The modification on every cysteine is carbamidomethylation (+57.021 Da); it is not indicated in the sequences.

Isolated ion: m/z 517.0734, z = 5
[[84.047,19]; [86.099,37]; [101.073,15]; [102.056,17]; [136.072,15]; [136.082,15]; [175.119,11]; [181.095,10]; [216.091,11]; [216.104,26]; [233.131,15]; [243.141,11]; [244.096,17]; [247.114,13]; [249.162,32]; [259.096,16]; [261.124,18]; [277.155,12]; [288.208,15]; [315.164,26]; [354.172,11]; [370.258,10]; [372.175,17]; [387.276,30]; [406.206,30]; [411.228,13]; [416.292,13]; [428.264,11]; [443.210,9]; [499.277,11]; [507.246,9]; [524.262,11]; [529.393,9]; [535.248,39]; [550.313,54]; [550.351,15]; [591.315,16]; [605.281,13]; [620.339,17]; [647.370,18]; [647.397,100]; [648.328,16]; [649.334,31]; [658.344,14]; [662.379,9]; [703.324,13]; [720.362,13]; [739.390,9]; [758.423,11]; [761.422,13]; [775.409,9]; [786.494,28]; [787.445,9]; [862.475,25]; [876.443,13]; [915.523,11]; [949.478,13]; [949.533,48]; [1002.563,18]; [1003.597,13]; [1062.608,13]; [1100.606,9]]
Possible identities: {"TNVLYELAQYASEPSEQELLRK": "high"}
Elemental formula: C114H181N29O39
Calculated mass: 2580.3071 Da
Backbone bonds with an ion: 10 of 21
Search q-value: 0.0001
From protein: NADPH--cytochrome P450 reductase (POR, P16435)
Precursor neutral mass: 2580.331 Da
Residues the ladder does not order: T1-V3, L4-Y5, L7-Q9, Y10-A11, S12-E13, Q17-L19, L20-K22
What each peak is: 416.292 = y3 | 786.494 = y6 | 915.523 = y7 | 1002.563 = y8 | 550.313 = y9²⁺ | 658.344 = y11²⁺ | 775.409 = y13²⁺ | 315.164 = b3 | 591.315 = b5 | 720.362 = b6 | 649.334 = y11-H2O²⁺ | 411.228 = b4-NH3 | 703.324 = b6-NH3 | 86.099 = imm. L/I | 101.073 = imm. Q | 102.056 = imm. E

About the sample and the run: Sample species: Homo sapiens. Digest: trypsin. Spectra were acquired on TripleTOF 5600.